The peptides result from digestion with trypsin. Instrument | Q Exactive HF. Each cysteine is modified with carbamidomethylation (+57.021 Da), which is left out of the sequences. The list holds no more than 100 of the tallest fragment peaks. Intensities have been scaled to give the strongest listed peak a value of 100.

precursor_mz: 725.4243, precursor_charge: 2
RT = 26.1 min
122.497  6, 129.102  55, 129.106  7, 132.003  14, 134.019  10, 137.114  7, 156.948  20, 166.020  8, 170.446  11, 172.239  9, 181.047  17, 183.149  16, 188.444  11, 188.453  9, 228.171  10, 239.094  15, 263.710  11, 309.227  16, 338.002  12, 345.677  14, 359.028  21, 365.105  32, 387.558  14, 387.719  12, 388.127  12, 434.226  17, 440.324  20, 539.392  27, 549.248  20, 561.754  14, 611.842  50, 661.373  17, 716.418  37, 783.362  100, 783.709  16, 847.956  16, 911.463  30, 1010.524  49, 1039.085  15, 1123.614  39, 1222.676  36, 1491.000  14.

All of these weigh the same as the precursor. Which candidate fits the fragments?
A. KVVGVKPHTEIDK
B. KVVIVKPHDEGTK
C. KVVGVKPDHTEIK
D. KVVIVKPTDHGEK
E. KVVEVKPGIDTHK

Option B.

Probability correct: 99%
Ions assigned: [(434.226, "y4"), (549.248, "y5 +D"), (783.362, "y7 +PH"), (911.463, "y8 +K"), (1010.524, "y9 +V"), (1123.614, "y10 +I"), (1222.676, "y11 +V"), (611.842, "y11^2+"), (661.373, "y12^2+ +V"), (228.171, "b2 +KV"), (440.324, "b4 +VI"), (539.392, "b5 +V"), (129.102, "y1-H2O"), (309.227, "b3-H2O"), (716.418, "parent-H2O^2+")]